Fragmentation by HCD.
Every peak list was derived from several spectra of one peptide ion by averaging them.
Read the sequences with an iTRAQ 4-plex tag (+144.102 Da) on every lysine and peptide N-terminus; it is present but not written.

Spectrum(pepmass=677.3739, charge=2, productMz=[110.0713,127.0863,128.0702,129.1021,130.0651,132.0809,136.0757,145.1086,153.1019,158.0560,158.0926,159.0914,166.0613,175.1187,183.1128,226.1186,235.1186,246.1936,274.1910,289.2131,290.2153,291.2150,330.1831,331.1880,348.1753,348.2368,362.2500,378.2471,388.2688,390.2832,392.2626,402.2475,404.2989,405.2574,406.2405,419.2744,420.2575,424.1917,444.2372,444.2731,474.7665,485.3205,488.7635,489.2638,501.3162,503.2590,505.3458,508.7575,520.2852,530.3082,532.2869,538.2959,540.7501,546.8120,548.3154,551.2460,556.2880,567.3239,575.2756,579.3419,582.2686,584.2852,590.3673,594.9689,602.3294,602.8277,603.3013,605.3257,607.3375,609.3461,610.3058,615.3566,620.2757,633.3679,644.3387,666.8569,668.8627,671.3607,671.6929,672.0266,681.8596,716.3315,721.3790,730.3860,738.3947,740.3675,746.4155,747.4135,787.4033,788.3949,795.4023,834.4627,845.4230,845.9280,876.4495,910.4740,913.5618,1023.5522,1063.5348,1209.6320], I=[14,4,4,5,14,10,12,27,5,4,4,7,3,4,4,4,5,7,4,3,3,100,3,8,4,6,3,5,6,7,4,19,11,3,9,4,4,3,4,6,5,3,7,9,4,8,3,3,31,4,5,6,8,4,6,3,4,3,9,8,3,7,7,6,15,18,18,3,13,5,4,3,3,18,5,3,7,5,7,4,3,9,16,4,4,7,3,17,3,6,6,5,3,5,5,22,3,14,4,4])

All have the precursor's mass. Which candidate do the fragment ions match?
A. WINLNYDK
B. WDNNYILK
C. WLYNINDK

C, that is, WLYNINDK. Match counts for b and y ions: 7 for A, 5 for B and 13 for C.

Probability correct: 99%
Explained peaks: y1 (291.2150); y3 (520.2852); intact tag (145.1086); y6 (910.4740); y4 (633.3679); y5 (747.4135); b4 (721.3790); y7 (1023.5522); b3 (607.3375); immonium Y (136.0757); y2 (406.2405); a3 (579.3419); y3-NH3 (503.2590); b1 (331.1880); p-NH3 2+ (668.8627); immonium W (159.0914); b2 (444.2731); b5 (834.4627); y5-NH3 (730.3860); b7 (1063.5348); y1-NH3 (274.1910); y4-H2O (615.3566)